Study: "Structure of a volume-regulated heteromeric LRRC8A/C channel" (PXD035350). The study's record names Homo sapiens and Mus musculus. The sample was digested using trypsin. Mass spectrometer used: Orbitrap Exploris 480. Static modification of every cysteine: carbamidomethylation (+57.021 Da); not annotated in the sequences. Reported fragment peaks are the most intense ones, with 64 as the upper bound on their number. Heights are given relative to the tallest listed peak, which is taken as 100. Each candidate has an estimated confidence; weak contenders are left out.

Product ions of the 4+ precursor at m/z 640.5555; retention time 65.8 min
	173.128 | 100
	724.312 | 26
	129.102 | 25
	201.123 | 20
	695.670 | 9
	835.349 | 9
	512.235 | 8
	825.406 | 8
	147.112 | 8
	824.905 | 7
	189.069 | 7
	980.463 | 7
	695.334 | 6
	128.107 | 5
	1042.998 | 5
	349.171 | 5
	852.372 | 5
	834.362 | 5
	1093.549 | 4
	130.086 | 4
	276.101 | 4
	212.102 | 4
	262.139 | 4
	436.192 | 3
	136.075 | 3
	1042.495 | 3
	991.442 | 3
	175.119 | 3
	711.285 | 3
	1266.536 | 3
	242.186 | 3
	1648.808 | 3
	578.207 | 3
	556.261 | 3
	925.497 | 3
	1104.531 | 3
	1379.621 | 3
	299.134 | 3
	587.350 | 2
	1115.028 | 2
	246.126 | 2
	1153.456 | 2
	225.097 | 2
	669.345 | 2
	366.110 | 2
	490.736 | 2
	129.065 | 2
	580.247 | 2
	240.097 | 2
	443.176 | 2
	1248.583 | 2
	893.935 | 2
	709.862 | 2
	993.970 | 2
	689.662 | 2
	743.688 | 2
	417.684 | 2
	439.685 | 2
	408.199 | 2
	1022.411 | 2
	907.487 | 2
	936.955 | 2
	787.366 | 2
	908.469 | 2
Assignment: SIMGSPNSHPSEELLKQPDYSDK 99%
Modifications: none
Formula: C109H171N29O40S
Bonds covered: 13 of 22
Stretches of unproven order: S1-I2, M3-S5, S8-H9, P10-L14, P18-D19
Identified fragments:
| m/z | ion |
|---|---|
| 147.11 | y1 |
| 262.14 | y2 |
| 349.17 | y3 |
| 512.24 | y4 |
| 724.31 | y6 |
| 852.37 | y7 |
| 980.46 | y8 |
| 490.74 | y8^2 |
| 1093.55 | y9 |
| 1648.81 | y14 |
| 824.91 | y14^2 |
| 936.96 | y16^2 |
| 993.97 | y17^2 |
| 1042.50 | y18^2 |
| 695.33 | y18^3 |
| 201.12 | b2 |
| 129.10 | y1-18 |
| 130.09 | y1-17 |
| 834.36 | y7-18 |
| 835.35 | y7-17 |
| 417.68 | y7-18^2 |
| 173.13 | a2 |
| 189.07 | internal-MG |
| 212.10 | internal-PN |
| 225.10 | internal-SH |
| 242.19 | internal-LK |
| 276.10 | internal-MGS |
| 299.13 | internal-SPN |
| 436.19 | internal-PNSH |
| 443.18 | internal-PSEE |
| 556.26 | internal-PSEEL |
| 578.21 | internal-PDYSD |
| 669.35 | internal-PSEELL |
| 136.08 | Imm-Y |
| 695.67 | y18^3+i |
| 825.41 | y14^2+i |
| 1043.00 | y18^2+i |